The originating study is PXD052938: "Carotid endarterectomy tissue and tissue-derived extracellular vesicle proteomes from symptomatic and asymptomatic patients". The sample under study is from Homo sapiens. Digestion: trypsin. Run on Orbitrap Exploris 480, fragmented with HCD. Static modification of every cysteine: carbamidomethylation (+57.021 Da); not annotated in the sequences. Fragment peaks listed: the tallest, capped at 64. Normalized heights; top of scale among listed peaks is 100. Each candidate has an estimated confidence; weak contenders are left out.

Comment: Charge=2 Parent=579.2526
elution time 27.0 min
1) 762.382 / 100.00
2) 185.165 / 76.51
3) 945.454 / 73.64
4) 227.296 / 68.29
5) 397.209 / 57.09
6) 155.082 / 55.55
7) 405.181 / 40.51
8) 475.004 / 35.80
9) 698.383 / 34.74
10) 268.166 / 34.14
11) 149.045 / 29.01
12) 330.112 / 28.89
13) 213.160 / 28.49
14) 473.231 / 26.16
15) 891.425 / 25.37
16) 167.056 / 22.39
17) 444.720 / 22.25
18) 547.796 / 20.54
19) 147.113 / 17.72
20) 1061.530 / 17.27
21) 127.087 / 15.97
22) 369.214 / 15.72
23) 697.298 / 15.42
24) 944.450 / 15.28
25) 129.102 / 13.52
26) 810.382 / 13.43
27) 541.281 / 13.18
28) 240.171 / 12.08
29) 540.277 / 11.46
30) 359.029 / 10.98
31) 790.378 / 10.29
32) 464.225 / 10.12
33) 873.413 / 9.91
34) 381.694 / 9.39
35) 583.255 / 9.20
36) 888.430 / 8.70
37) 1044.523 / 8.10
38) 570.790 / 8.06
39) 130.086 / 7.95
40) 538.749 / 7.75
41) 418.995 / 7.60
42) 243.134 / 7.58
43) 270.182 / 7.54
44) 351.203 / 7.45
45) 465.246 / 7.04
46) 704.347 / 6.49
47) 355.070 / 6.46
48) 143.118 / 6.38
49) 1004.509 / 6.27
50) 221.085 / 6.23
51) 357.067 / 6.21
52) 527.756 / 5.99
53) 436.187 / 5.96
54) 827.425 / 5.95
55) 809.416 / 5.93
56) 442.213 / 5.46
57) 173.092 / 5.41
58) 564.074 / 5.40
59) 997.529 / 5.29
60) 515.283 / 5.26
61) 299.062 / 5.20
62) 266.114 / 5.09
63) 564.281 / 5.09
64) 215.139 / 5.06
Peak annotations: 129.10 = y1-H2O; 130.09 = y1-NH3; 147.11 = y1; 173.09 = a2; 330.11 = b3-H2O; 397.21 = b4-CH4SO; 436.19 = y3; 583.26 = y4; 697.30 = y5; 810.38 = y6
Top hit: EAM(+15.99)LNFCEK
Conf.: fairly high, 90%
Modified residues: oxidation on M3
Chemical formula: C48H76N12O17S2
Monoisotopic mass: 1156.4893 Da
Error: +1.2 ppm
Matched intensity: 15%
Backbone bonds with an ion: 5 of 8
Precursor neutral mass: 1156.491 Da